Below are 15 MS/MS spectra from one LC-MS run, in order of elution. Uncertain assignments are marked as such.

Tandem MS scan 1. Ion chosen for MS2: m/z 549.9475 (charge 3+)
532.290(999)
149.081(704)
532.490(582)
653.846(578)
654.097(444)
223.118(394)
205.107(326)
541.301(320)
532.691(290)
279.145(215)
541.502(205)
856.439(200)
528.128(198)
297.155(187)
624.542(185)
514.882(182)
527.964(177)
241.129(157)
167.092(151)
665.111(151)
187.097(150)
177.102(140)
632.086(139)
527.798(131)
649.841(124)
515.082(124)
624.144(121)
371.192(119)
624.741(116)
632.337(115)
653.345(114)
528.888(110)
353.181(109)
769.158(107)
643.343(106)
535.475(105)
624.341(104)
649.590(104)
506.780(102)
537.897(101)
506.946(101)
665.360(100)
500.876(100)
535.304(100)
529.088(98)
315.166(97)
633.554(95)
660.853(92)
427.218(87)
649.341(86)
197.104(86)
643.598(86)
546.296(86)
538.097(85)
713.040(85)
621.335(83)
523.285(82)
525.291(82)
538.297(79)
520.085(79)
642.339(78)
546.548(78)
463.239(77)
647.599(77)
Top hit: unassigned

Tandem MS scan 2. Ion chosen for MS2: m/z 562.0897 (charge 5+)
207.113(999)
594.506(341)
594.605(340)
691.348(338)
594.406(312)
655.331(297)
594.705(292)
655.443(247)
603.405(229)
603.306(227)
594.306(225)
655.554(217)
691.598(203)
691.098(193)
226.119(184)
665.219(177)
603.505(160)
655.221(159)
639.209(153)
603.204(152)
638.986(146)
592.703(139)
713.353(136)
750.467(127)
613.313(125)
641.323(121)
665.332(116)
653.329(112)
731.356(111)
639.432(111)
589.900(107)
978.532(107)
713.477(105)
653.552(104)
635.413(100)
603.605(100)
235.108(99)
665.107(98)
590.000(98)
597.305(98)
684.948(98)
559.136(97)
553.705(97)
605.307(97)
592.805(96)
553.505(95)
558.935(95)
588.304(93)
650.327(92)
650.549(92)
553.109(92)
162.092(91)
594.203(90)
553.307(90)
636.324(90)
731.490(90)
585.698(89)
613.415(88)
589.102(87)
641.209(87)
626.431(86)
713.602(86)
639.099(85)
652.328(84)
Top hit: unassigned

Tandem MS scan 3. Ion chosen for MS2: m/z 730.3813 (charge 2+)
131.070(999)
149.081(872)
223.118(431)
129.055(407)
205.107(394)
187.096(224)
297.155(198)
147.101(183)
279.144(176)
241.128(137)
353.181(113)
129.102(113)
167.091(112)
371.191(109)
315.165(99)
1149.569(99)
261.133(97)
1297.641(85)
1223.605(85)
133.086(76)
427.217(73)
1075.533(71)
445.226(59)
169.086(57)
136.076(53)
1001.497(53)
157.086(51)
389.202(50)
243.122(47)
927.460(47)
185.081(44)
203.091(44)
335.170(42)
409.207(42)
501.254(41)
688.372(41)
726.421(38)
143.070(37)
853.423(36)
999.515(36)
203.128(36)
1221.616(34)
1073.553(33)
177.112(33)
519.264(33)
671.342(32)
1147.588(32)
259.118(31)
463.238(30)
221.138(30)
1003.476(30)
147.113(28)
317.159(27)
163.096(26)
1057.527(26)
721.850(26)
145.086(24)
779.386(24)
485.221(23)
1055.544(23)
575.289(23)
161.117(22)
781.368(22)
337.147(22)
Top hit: no confident match

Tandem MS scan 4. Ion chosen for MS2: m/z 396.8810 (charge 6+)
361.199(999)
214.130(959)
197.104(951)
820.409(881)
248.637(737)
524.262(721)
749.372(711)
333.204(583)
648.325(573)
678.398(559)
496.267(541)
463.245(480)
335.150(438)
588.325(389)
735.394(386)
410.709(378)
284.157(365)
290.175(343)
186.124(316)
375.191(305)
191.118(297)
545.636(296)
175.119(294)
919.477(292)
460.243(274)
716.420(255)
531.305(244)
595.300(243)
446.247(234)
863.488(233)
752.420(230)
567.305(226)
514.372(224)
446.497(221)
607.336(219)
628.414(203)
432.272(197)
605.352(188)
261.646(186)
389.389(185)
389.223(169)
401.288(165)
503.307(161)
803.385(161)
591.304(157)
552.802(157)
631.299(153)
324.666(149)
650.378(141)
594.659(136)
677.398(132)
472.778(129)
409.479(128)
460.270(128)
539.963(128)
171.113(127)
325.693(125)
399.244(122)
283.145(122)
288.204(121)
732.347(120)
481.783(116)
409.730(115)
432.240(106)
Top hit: GRRVRLEILDFNTGTNMDLR
Chance of being right: 0.40
Identified fragments:
  175.119 y1
  288.204 y2
  648.325 y5
  324.666 y5 2+
  749.372 y6
  375.191 y6 2+
  214.130 b2
  678.398 b11 2+
  631.299 y5-NH3
  732.347 y6-NH3
  197.104 b2-NH3

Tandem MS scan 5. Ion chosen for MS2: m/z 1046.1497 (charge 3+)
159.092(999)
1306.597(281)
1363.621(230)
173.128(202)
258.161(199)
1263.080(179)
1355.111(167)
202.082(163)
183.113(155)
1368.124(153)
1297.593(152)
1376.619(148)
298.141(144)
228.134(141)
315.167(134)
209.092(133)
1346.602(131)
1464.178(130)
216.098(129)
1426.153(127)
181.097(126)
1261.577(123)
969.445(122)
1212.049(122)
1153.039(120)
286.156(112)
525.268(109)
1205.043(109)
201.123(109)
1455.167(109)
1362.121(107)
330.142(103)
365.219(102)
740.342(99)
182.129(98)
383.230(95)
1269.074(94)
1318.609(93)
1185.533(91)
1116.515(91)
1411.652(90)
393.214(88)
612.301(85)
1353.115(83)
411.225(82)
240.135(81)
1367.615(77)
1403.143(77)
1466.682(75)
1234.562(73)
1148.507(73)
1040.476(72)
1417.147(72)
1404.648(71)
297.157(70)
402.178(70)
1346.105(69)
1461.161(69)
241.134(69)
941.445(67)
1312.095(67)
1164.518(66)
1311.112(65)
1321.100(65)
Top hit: unassigned

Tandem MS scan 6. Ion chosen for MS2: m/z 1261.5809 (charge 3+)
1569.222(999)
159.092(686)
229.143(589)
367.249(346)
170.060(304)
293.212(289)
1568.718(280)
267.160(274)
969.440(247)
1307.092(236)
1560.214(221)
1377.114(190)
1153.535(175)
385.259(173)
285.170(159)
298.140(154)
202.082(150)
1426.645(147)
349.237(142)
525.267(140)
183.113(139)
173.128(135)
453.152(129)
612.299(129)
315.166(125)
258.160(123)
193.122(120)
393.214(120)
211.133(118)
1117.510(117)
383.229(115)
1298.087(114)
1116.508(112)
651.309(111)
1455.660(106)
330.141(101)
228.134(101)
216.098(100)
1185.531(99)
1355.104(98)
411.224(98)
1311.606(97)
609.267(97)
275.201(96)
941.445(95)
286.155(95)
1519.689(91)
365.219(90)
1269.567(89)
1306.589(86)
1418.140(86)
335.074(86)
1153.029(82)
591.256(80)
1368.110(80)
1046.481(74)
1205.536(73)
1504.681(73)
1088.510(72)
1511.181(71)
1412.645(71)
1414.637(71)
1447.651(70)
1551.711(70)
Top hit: not identified

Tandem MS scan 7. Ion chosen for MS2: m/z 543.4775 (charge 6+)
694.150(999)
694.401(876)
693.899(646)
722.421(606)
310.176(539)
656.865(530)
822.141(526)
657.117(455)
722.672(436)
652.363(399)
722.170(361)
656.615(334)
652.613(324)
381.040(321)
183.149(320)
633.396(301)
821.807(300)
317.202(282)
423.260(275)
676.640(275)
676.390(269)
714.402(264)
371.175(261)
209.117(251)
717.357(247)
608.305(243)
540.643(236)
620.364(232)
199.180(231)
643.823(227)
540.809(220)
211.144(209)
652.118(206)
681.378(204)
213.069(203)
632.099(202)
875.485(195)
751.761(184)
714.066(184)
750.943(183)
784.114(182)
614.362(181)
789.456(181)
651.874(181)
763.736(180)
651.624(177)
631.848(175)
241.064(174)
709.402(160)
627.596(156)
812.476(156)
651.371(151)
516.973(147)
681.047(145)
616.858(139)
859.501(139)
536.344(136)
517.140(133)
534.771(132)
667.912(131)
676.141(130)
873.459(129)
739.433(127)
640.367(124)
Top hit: C(+57.02)PIIAVTRFAQTARQAHLYRGLVPLIYK
Chance of being right: 0.60
Identified fragments:
  310.176 y2
  423.260 y3
  536.344 y4
  633.396 y5
  317.202 y5 2+
  667.912 y11 2+
  371.175 b3
  540.643 precursor-NH3 6+
  540.809 precursor-NH3 6+ isotope

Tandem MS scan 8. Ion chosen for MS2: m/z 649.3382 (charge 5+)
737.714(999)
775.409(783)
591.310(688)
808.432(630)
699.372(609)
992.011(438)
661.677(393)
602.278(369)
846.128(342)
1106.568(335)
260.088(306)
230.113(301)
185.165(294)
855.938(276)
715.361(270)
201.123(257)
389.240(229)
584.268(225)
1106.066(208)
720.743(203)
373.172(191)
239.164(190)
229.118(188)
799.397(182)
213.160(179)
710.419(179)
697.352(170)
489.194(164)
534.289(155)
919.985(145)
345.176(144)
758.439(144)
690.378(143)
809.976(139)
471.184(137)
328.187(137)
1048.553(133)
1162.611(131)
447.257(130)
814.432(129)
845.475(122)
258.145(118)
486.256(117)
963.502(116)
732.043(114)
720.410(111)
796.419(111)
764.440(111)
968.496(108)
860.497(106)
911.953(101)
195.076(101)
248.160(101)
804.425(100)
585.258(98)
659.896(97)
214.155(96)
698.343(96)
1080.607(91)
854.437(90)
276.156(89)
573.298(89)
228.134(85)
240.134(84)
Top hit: not identified
Seems to contain ions of: QILNKYLVEKSDLLVRYTIFNVGSGAATK (5+, m/z 648.97): y2 248.160, y5 447.257, y6 534.289, y7 591.310, y8 690.378, y9 804.425

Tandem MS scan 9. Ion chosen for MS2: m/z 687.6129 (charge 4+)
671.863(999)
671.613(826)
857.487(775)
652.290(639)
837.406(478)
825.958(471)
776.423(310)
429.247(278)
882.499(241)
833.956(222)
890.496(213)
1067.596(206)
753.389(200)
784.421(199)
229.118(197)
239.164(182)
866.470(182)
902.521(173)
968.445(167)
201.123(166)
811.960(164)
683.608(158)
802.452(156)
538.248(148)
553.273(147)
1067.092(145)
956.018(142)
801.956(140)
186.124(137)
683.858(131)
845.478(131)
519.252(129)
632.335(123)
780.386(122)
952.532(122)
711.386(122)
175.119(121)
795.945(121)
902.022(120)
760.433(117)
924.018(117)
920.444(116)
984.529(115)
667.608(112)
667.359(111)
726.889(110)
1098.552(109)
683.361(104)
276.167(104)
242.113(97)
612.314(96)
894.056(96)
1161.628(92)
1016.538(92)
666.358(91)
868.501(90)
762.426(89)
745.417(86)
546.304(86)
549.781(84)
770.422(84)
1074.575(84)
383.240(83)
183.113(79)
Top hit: (-17.03)-QMQNIRTSLRGLAVVLM(+15.99)GKNTMMR
Chance of being right: 0.60
Also possible: (-17.03)-QM(+15.99)QNIRTSLRGLAVVLMGKNTMMR 0.30
The doubt is over which residue is modified.
Identified fragments for the first candidate:
  175.119 y1
  538.248 y4
  652.290 y5
  780.386 y6
  837.406 y7
  683.858 y12 2+
  726.889 b13 2+
  776.423 b14 2+
  825.958 b15 2+
  882.499 b16 2+
  956.018 b17 2+
  984.529 b18 2+
  920.444 y8-CH4SO
  671.613 precursor-CH4SO 4+
  683.361 precursor-NH3 4+
  671.863 precursor-CH4SO 4+ isotope
  683.608 precursor-NH3 4+ isotope

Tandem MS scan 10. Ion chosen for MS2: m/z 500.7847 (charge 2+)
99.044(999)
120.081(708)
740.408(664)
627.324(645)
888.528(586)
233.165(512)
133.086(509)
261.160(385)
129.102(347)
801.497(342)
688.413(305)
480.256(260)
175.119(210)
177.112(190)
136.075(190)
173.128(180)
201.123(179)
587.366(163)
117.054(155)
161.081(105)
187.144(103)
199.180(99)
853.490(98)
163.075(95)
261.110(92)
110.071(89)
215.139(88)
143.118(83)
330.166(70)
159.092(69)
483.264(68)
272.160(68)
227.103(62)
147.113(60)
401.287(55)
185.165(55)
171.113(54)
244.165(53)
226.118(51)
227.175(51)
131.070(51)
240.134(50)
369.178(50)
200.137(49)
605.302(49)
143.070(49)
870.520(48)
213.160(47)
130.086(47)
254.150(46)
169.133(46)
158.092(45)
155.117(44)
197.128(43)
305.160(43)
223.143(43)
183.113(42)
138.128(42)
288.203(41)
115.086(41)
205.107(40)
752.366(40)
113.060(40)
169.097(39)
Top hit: FLIFGTFR
Chance of being right: 0.90
Elemental formula: C51H73N11O10; Monoisotopic mass: 999.5542 Da; Matched intensity: 35%; Cleavages seen: 5 of 7; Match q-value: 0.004
Identified fragments:
  175.119 y1
  480.256 y4
  627.324 y5
  740.408 y6
  853.490 y7
  261.160 b2
  158.092 y1-NH3
  305.160 y2-NH3
  233.165 a2
  120.081 imm F
Looks chimeric with: ISLTWLIR (2+, m/z 501.31): b2 201.123, y2 288.203, y3 401.287, y4 587.366, y5 688.413, y6 801.497, y7 888.528

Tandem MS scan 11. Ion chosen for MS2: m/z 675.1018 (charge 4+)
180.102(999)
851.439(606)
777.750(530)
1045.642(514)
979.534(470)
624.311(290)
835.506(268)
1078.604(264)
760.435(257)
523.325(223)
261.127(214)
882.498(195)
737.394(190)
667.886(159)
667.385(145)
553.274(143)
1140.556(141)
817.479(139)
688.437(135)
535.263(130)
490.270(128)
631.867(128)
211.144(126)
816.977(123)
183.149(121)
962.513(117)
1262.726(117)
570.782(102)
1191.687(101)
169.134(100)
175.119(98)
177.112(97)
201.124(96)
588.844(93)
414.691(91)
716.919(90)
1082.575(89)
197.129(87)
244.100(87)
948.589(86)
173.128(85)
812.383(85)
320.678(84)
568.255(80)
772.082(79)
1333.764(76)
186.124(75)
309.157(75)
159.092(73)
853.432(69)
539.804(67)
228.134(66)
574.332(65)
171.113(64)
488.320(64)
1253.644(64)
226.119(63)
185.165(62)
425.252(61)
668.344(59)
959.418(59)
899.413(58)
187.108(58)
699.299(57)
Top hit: none found
Seems to contain ions of: ATMPLFTVVLTR (2+, m/z 674.89): y1 175.119, y4 488.320, y6 688.437, y7 835.506, y8 948.589, y9 1045.642

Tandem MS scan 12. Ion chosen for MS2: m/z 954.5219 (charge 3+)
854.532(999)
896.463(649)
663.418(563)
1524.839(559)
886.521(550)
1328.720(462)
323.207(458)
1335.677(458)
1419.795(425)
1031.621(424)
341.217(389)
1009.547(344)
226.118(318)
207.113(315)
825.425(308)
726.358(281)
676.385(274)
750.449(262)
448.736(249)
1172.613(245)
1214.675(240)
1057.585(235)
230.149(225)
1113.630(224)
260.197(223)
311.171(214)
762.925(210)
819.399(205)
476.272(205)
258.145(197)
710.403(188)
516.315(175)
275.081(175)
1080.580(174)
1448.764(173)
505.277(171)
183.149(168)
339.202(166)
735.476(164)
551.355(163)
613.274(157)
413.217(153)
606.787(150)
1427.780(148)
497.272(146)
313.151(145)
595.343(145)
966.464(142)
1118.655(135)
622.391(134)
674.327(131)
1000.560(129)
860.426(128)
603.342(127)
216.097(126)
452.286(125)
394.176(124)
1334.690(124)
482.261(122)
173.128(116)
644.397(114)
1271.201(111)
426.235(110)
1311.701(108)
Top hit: NC(+57.02)PK(+42.01)ALVAIITNPVNTC(+57.02)VPIAAEILK
Chance of being right: 0.85
Also possible: (+42.01)-NC(+57.02)PKALVAIITNPVNTC(+57.02)VPIAAEILK 0.15
The doubt is over which residue is modified.
Elemental formula: C127H217N33O37S2; Monoisotopic mass: 2860.5555 Da; Matched intensity: 46%; Cleavages seen: 14 of 25; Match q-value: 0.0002
Identified fragments for the first candidate:
  260.197 y2
  644.397 y6
  854.532 y8
  1113.630 y10
  1214.675 y11
  1328.720 y12
  1427.780 y13
  1524.839 y14
  762.925 y14 2+
  275.081 b2
  613.274 b5
  726.358 b6
  825.425 b7
  413.217 b7 2+
  896.463 b8
  448.736 b8 2+
  1009.547 b9
  505.277 b9 2+
  1311.701 y12-NH3
  603.342 b11-H2O 2+
  311.171 int. NPV
  313.151 int. TNP
  339.202 int. PK(+42.01)A
  426.235 int. ITNP
  452.286 int. PK(+42.01)AL
  482.261 int. PIAAE
  551.355 int. PK(+42.01)ALV
  595.343 int. PIAAEI
  622.391 int. PK(+42.01)ALVA

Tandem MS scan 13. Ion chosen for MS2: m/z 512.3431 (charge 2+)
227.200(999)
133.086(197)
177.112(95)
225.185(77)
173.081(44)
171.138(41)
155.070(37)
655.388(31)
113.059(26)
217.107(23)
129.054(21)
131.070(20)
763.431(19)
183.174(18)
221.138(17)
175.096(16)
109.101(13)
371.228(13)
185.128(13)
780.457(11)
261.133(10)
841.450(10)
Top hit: no peptide assigned

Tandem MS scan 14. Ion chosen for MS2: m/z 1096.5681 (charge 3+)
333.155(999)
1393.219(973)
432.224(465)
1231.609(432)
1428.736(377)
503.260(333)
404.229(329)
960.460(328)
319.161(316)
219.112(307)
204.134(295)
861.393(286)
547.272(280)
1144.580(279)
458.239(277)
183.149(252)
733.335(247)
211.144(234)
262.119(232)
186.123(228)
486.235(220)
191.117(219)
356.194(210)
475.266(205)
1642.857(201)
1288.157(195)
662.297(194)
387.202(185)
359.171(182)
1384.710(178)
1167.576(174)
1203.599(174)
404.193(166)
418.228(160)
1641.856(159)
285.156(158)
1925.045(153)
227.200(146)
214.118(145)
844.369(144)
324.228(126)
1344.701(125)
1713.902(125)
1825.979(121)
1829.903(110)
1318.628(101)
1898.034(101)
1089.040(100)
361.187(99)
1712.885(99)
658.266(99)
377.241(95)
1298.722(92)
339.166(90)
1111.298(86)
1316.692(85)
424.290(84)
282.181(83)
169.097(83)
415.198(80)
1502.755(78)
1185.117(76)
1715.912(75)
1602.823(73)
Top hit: no reliable match

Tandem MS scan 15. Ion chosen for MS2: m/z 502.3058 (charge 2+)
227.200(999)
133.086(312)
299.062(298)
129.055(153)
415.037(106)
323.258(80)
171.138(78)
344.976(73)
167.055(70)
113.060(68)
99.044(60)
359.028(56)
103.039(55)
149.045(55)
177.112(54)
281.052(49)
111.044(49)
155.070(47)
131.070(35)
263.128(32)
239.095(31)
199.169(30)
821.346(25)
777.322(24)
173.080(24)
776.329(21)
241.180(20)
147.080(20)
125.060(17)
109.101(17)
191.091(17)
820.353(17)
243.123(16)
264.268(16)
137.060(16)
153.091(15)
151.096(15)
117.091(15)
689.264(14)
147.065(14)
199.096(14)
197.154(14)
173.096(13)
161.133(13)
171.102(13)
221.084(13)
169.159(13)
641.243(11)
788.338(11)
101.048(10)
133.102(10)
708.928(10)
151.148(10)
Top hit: no peptide assigned

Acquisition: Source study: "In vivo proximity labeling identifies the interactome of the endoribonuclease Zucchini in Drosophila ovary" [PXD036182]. Source organism: Drosophila melanogaster. Conditions of this sample: material: ovary; genotype: transgenic Zucchini-TurboID; treatment: bait: Zucchini-TurboID; extract: streptavidin-enriched biotinylated peptides. Proteolysis: trypsin. Instrument = Orbitrap Eclipse; fragmentation = HCD.